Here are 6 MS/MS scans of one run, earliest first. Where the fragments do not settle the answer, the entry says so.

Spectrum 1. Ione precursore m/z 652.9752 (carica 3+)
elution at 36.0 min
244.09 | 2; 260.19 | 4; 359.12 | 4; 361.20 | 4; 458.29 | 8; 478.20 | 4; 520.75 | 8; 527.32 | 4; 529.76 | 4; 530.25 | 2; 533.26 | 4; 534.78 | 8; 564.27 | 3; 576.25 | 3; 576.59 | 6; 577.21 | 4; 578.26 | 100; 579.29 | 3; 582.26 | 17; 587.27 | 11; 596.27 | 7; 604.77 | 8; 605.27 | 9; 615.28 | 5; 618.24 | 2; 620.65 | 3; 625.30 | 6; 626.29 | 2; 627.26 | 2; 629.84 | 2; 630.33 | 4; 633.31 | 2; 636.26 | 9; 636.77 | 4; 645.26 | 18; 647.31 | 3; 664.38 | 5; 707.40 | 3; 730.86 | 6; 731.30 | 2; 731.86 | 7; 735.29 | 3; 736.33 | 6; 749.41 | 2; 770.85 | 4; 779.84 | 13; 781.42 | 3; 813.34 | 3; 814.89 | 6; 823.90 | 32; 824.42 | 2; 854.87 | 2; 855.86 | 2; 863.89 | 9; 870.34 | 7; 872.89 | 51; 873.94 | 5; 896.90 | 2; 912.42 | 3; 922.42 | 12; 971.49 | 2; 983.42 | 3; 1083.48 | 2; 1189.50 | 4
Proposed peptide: LVWSDHSQELHS(ph)PTLK [0.98]
Modified residues: phosphorylation on S12
Molecular formula: C84H130N23O29P
Bond coverage: 7 of 15
Precursor neutral mass: 1955.904 Da
Peptide ends: one end was not made by the enzyme
Matched peaks:
244.09 | 2 = ?; 260.19 | 4 = y2; 359.12 | 4 = ?; 361.20 | 4 = ?; 458.29 | 8 = y4; 478.20 | 4 = ?; 520.75 | 8 = ?; 527.32 | 4 = y5-H3PO4; 529.76 | 4 = ?; 530.25 | 2 = ?; 533.26 | 4 = ?; 534.78 | 8 = ?; 564.27 | 3 = ?; 576.25 | 3 = ?; 576.59 | 6 = ?; 577.21 | 4 = ?; 578.26 | 100 = ?; 579.29 | 3 = ?; 582.26 | 17 = y14+++; 587.27 | 11 = ?; 596.27 | 7 = ?; 604.77 | 8 = ?; 605.27 | 9 = ?; 615.28 | 5 = ?; 618.24 | 2 = ?; 620.65 | 3 = ?; 625.30 | 6 = y5; 626.29 | 2 = ?; 627.26 | 2 = ?; 629.84 | 2 = y11-H3PO4++; 630.33 | 4 = ?; 633.31 | 2 = ?; 636.26 | 9 = ?; 636.77 | 4 = ?; 645.26 | 18 = ?; 647.31 | 3 = ?; 664.38 | 5 = y6-H3PO4; 707.40 | 3 = ?; 730.86 | 6 = y13-H3PO4++; 731.30 | 2 = ?; 731.86 | 7 = ?; 735.29 | 3 = ?; 736.33 | 6 = y12++; 749.41 | 2 = ?; 770.85 | 4 = y13-H2O++; 779.84 | 13 = y13++; 781.42 | 3 = ?; 813.34 | 3 = ?; 814.89 | 6 = ?; 823.90 | 32 = y14-H3PO4++; 824.42 | 2 = ?; 854.87 | 2 = ?; 855.86 | 2 = ?; 863.89 | 9 = y14-H2O++; 870.34 | 7 = ?; 872.89 | 51 = y14++; 873.94 | 5 = ?; 896.90 | 2 = b15-H2O++; 912.42 | 3 = ?; 922.42 | 12 = y15++; 971.49 | 2 = ?; 983.42 | 3 = ?; 1083.48 | 2 = ?; 1189.50 | 4 = ?

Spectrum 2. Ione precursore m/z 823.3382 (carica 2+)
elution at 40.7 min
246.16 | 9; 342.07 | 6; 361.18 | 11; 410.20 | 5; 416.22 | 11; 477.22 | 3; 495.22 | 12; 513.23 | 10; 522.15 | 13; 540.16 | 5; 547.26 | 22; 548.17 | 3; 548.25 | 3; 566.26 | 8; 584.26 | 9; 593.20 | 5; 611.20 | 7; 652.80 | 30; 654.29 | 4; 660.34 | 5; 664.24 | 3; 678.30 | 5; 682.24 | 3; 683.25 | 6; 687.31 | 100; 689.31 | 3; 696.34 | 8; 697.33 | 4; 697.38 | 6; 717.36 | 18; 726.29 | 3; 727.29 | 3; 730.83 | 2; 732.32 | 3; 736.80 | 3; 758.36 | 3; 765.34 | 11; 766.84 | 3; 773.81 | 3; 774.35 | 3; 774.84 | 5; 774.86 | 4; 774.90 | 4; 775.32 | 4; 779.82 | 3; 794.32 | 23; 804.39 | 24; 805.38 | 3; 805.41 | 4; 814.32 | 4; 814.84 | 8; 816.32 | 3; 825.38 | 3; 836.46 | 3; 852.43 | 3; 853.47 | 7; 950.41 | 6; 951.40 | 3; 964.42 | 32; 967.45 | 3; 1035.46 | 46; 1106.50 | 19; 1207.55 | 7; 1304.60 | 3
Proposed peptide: SSS(ph)PTAAC(cam)SGLWDAR [0.95]
Modified residues: phosphorylation on S3 and carbamidomethylation on C8
Molecular formula: C64H101N20O27PS
Bond coverage: 12 of 14
Precursor neutral mass: 1644.662 Da
Peptide ends: one end was not made by the enzyme
Matched peaks:
246.16 | 9 = y2; 342.07 | 6 = b3; 361.18 | 11 = y3; 410.20 | 5 = ?; 416.22 | 11 = ?; 477.22 | 3 = ?; 495.22 | 12 = ?; 513.23 | 10 = b6-H3PO4; 522.15 | 13 = b5-H2O; 540.16 | 5 = b5; 547.26 | 22 = y4; 548.17 | 3 = ?; 548.25 | 3 = ?; 566.26 | 8 = ?; 584.26 | 9 = b7-H3PO4; 593.20 | 5 = b6-H2O; 611.20 | 7 = b6; 652.80 | 30 = y12++; 654.29 | 4 = ?; 660.34 | 5 = y5; 664.24 | 3 = b7-H2O; 678.30 | 5 = ?; 682.24 | 3 = b7; 683.25 | 6 = ?; 687.31 | 100 = y13-H3PO4++; 689.31 | 3 = ?; 696.34 | 8 = ?; 697.33 | 4 = ?; 697.38 | 6 = ?; 717.36 | 18 = y6; 726.29 | 3 = ?; 727.29 | 3 = y13-H2O++; 730.83 | 2 = y14-H3PO4++; 732.32 | 3 = ?; 736.80 | 3 = ?; 758.36 | 3 = ?; 765.34 | 11 = ?; 766.84 | 3 = ?; 773.81 | 3 = ?; 774.35 | 3 = parent-H3PO4++; 774.84 | 5 = ?; 774.86 | 4 = ?; 774.90 | 4 = ?; 775.32 | 4 = ?; 779.82 | 3 = y14++; 794.32 | 23 = ?; 804.39 | 24 = y7; 805.38 | 3 = ?; 805.41 | 4 = ?; 814.32 | 4 = parent-H2O++; 814.84 | 8 = ?; 816.32 | 3 = ?; 825.38 | 3 = ?; 836.46 | 3 = ?; 852.43 | 3 = ?; 853.47 | 7 = ?; 950.41 | 6 = ?; 951.40 | 3 = ?; 964.42 | 32 = y8; 967.45 | 3 = ?; 1035.46 | 46 = y9; 1106.50 | 19 = y10; 1207.55 | 7 = y11; 1304.60 | 3 = y12

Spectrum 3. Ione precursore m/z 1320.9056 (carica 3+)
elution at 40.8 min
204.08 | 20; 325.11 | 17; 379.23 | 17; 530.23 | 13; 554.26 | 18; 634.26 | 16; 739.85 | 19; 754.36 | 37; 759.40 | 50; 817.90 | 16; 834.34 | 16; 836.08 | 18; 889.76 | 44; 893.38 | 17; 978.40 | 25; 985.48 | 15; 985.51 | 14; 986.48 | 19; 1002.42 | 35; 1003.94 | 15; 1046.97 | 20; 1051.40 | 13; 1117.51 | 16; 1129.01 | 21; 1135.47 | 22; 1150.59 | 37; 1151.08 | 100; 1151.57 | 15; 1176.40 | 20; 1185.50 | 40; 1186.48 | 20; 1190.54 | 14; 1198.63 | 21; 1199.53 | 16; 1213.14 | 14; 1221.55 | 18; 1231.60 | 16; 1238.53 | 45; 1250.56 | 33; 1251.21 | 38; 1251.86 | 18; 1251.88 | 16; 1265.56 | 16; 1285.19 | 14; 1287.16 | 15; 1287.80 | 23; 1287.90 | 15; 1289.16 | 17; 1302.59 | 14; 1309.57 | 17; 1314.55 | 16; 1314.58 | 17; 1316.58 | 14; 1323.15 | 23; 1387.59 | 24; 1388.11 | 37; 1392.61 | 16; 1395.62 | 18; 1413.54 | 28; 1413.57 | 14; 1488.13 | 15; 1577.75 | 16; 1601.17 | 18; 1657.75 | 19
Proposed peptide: C(cam)HESQGELSSAPEAPGTQEGPTC(cam)DGT(ph)PLPEPGTSELR at M+2 [0.30]
Precursor neutral mass: 3959.695 Da (M+2 peak)
Matched peaks:
204.08 | 20 = ?; 325.11 | 17 = ?; 379.23 | 17 = ?; 530.23 | 13 = ?; 554.26 | 18 = ?; 634.26 | 16 = ?; 739.85 | 19 = ?; 754.36 | 37 = ?; 759.40 | 50 = y7; 817.90 | 16 = ?; 834.34 | 16 = ?; 836.08 | 18 = ?; 889.76 | 44 = ?; 893.38 | 17 = ?; 978.40 | 25 = ?; 985.48 | 15 = y9; 985.51 | 14 = ?; 986.48 | 19 = y9 iso1; 1002.42 | 35 = ?; 1003.94 | 15 = ?; 1046.97 | 20 = y19++; 1051.40 | 13 = ?; 1117.51 | 16 = ?; 1129.01 | 21 = ?; 1135.47 | 22 = ?; 1150.59 | 37 = ?; 1151.08 | 100 = ?; 1151.57 | 15 = ?; 1176.40 | 20 = ?; 1185.50 | 40 = ?; 1186.48 | 20 = b11; 1190.54 | 14 = ?; 1198.63 | 21 = ?; 1199.53 | 16 = ?; 1213.14 | 14 = ?; 1221.55 | 18 = ?; 1231.60 | 16 = ?; 1238.53 | 45 = y23++; 1250.56 | 33 = ?; 1251.21 | 38 = ?; 1251.86 | 18 = ?; 1251.88 | 16 = ?; 1265.56 | 16 = y24-NH3++; 1285.19 | 14 = ?; 1287.16 | 15 = ?; 1287.80 | 23 = ?; 1287.90 | 15 = ?; 1289.16 | 17 = ?; 1302.59 | 14 = ?; 1309.57 | 17 = ?; 1314.55 | 16 = parent-NH3+++; 1314.58 | 17 = ?; 1316.58 | 14 = ?; 1323.15 | 23 = ?; 1387.59 | 24 = ?; 1388.11 | 37 = ?; 1392.61 | 16 = ?; 1395.62 | 18 = ?; 1413.54 | 28 = ?; 1413.57 | 14 = ?; 1488.13 | 15 = ?; 1577.75 | 16 = ?; 1601.17 | 18 = ?; 1657.75 | 19 = ?

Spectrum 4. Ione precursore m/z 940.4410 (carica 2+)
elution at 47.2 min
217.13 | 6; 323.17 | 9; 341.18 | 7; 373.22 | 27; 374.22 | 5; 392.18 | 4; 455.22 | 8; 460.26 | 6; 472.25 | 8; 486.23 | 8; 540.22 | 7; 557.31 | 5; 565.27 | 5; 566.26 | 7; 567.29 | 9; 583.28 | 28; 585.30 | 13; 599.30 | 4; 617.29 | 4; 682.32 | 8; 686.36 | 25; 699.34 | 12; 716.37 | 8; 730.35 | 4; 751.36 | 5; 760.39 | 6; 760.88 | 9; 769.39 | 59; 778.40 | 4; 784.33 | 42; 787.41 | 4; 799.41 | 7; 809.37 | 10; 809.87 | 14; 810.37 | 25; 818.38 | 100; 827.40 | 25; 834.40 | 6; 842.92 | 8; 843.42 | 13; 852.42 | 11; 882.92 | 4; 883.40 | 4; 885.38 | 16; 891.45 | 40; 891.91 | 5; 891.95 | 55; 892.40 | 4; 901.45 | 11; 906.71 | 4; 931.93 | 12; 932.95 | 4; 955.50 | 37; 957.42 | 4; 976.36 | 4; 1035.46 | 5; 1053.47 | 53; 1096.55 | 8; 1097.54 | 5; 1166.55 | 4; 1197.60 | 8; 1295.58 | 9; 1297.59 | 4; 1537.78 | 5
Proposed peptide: PFPGSVNQPATPFS(ph)PTR [0.99]
Modified residues: phosphorylation on S14
Molecular formula: C82H123N22O27P
Bond coverage: 10 of 16
Precursor neutral mass: 1878.867 Da
Matched peaks:
217.13 | 6 = a2; 323.17 | 9 = ?; 341.18 | 7 = int PGSV; 373.22 | 27 = y3; 374.22 | 5 = ?; 392.18 | 4 = ?; 455.22 | 8 = ?; 460.26 | 6 = ?; 472.25 | 8 = ?; 486.23 | 8 = b5; 540.22 | 7 = y4; 557.31 | 5 = a6; 565.27 | 5 = ?; 566.26 | 7 = ?; 567.29 | 9 = b6-H2O; 583.28 | 28 = ?; 585.30 | 13 = b6; 599.30 | 4 = y11-H3PO4++; 617.29 | 4 = ?; 682.32 | 8 = b7-NH3; 686.36 | 25 = y6-H3PO4; 699.34 | 12 = b7; 716.37 | 8 = ?; 730.35 | 4 = ?; 751.36 | 5 = ?; 760.39 | 6 = ?; 760.88 | 9 = ?; 769.39 | 59 = y15-H3PO4++; 778.40 | 4 = ?; 784.33 | 42 = y6; 787.41 | 4 = y7-H3PO4; 799.41 | 7 = a8; 809.37 | 10 = y15-H2O++; 809.87 | 14 = y15-H2O++ iso1; 810.37 | 25 = b8-NH3; 818.38 | 100 = y15++; 827.40 | 25 = b8; 834.40 | 6 = ?; 842.92 | 8 = y16-H3PO4++; 843.42 | 13 = y16-H3PO4++ iso1; 852.42 | 11 = ?; 882.92 | 4 = ?; 883.40 | 4 = y16-NH3++; 885.38 | 16 = y7; 891.45 | 40 = parent-H3PO4++; 891.91 | 5 = y16++; 891.95 | 55 = parent-H3PO4++ iso1; 892.40 | 4 = ?; 901.45 | 11 = ?; 906.71 | 4 = ?; 931.93 | 12 = parent-NH3++; 932.95 | 4 = ?; 955.50 | 37 = y9-H3PO4; 957.42 | 4 = ?; 976.36 | 4 = ?; 1035.46 | 5 = y9-H2O; 1053.47 | 53 = y9; 1096.55 | 8 = ?; 1097.54 | 5 = ?; 1166.55 | 4 = ?; 1197.60 | 8 = y11-H3PO4; 1295.58 | 9 = y11; 1297.59 | 4 = ?; 1537.78 | 5 = y15-H3PO4

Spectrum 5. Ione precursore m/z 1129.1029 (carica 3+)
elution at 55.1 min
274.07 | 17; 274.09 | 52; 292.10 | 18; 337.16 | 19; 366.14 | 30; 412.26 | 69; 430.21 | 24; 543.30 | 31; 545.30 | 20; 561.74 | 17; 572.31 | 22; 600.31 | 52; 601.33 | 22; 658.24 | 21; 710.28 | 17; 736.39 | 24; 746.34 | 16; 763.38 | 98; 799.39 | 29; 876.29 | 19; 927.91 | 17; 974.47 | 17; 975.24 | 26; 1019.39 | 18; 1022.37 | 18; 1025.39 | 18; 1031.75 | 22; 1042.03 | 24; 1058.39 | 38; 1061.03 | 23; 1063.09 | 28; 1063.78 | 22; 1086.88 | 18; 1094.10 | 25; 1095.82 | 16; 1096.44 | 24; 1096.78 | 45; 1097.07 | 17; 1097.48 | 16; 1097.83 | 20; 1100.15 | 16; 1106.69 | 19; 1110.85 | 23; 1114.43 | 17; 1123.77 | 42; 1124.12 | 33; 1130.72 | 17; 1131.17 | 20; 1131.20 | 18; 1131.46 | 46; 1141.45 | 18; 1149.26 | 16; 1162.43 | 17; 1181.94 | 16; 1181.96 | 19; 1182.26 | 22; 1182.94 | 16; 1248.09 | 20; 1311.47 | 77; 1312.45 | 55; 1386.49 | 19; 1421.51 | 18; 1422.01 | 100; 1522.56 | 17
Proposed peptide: VLQAMGYPTGFDADIEC(cam)MSSDEKS(ph)DNES(ph)K at M+1 [0.15]; VLQAMGYPTGFDADIEC(cam)MS(ph)SDEKSDNES(ph)K at M+1 [0.10]; VLQAMGYPTGFDADIEC(cam)MSS(ph)DEKSDNES(ph)K at M+1 [0.10]; VLQAMGYPTGFDADIEC(cam)MS(ph)SDEKS(ph)DNESK at M+1 [0.05]
These differ only in where the modification sits.
Precursor neutral mass: 3384.287 Da (M+1 peak)
Matched peaks (top candidate):
274.07 | 17 = ?; 274.09 | 52 = ?; 292.10 | 18 = ?; 337.16 | 19 = ?; 366.14 | 30 = ?; 412.26 | 69 = b4; 430.21 | 24 = ?; 543.30 | 31 = b5; 545.30 | 20 = ?; 561.74 | 17 = ?; 572.31 | 22 = ?; 600.31 | 52 = b6; 601.33 | 22 = ?; 658.24 | 21 = ?; 710.28 | 17 = ?; 736.39 | 24 = ?; 746.34 | 16 = ?; 763.38 | 98 = b7; 799.39 | 29 = ?; 876.29 | 19 = ?; 927.91 | 17 = ?; 974.47 | 17 = ?; 975.24 | 26 = ?; 1019.39 | 18 = ?; 1022.37 | 18 = ?; 1025.39 | 18 = ?; 1031.75 | 22 = ?; 1042.03 | 24 = ?; 1058.39 | 38 = ?; 1061.03 | 23 = ?; 1063.09 | 28 = ?; 1063.78 | 22 = ?; 1086.88 | 18 = ?; 1094.10 | 25 = ?; 1095.82 | 16 = ?; 1096.44 | 24 = ?; 1096.78 | 45 = ?; 1097.07 | 17 = ?; 1097.48 | 16 = ?; 1097.83 | 20 = ?; 1100.15 | 16 = ?; 1106.69 | 19 = ?; 1110.85 | 23 = ?; 1114.43 | 17 = ?; 1123.77 | 42 = ?; 1124.12 | 33 = ?; 1130.72 | 17 = ?; 1131.17 | 20 = ?; 1131.20 | 18 = ?; 1131.46 | 46 = ?; 1141.45 | 18 = ?; 1149.26 | 16 = ?; 1162.43 | 17 = ?; 1181.94 | 16 = ?; 1181.96 | 19 = ?; 1182.26 | 22 = ?; 1182.94 | 16 = ?; 1248.09 | 20 = ?; 1311.47 | 77 = y22++; 1312.45 | 55 = ?; 1386.49 | 19 = ?; 1421.51 | 18 = y24++; 1422.01 | 100 = y24++ iso1; 1522.56 | 17 = y26++

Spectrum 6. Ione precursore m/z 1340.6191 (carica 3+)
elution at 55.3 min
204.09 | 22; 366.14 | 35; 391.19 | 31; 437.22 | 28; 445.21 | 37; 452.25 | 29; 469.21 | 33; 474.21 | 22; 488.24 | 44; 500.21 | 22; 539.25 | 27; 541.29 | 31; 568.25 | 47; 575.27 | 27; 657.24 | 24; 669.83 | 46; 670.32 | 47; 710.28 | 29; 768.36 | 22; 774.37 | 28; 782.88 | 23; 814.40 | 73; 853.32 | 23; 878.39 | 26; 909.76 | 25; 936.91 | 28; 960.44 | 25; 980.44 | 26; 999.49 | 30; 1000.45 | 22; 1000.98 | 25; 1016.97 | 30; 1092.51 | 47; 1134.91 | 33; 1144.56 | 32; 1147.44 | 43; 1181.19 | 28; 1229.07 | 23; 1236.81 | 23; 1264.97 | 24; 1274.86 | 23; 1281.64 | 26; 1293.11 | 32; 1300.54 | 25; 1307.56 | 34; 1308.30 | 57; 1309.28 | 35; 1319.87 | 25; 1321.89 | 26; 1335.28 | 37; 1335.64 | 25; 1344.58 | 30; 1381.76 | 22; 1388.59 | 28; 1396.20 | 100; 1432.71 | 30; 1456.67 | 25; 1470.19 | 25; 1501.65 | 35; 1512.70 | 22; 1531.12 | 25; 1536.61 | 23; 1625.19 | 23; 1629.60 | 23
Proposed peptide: QSHFPETLGPPSASSPESPVLAAS(ph)PEPWGPSPAASPESR at M+1 [0.30]; QSHFPETLGPPSASSPESPVLAASPEPWGPS(ph)PAASPESR at M+1 [0.05]; QSHFPETLGPPSASS(ph)PESPVLAASPEPWGPSPAASPESR at M+1 [0.05]
These differ only in where the modification sits.
Precursor neutral mass: 4018.835 Da (M+1 peak)
Matched peaks (top candidate):
204.09 | 22 = ?; 366.14 | 35 = ?; 391.19 | 31 = y3; 437.22 | 28 = ?; 445.21 | 37 = ?; 452.25 | 29 = ?; 469.21 | 33 = ?; 474.21 | 22 = ?; 488.24 | 44 = y4; 500.21 | 22 = ?; 539.25 | 27 = b10-NH3++; 541.29 | 31 = ?; 568.25 | 47 = ?; 575.27 | 27 = y5; 657.24 | 24 = ?; 669.83 | 46 = y13++; 670.32 | 47 = ?; 710.28 | 29 = ?; 768.36 | 22 = ?; 774.37 | 28 = y15-NH3++; 782.88 | 23 = y15++; 814.40 | 73 = y8; 853.32 | 23 = ?; 878.39 | 26 = ?; 909.76 | 25 = ?; 936.91 | 28 = ?; 960.44 | 25 = ?; 980.44 | 26 = b9-NH3; 999.49 | 30 = ?; 1000.45 | 22 = ?; 1000.98 | 25 = ?; 1016.97 | 30 = b20++; 1092.51 | 47 = ?; 1134.91 | 33 = ?; 1144.56 | 32 = b23++; 1147.44 | 43 = ?; 1181.19 | 28 = ?; 1229.07 | 23 = ?; 1236.81 | 23 = ?; 1264.97 | 24 = ?; 1274.86 | 23 = ?; 1281.64 | 26 = ?; 1293.11 | 32 = ?; 1300.54 | 25 = ?; 1307.56 | 34 = ?; 1308.30 | 57 = ?; 1309.28 | 35 = ?; 1319.87 | 25 = ?; 1321.89 | 26 = ?; 1335.28 | 37 = ?; 1335.64 | 25 = ?; 1344.58 | 30 = ?; 1381.76 | 22 = ?; 1388.59 | 28 = ?; 1396.20 | 100 = ?; 1432.71 | 30 = ?; 1456.67 | 25 = ?; 1470.19 | 25 = ?; 1501.65 | 35 = ?; 1512.70 | 22 = ?; 1531.12 | 25 = ?; 1536.61 | 23 = ?; 1625.19 | 23 = ?; 1629.60 | 23 = ?

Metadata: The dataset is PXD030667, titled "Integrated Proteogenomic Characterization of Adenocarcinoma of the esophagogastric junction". The biological source of the sample is Homo sapiens. Digestion of the proteins employed trypsin. The spectra were recorded on autoflex.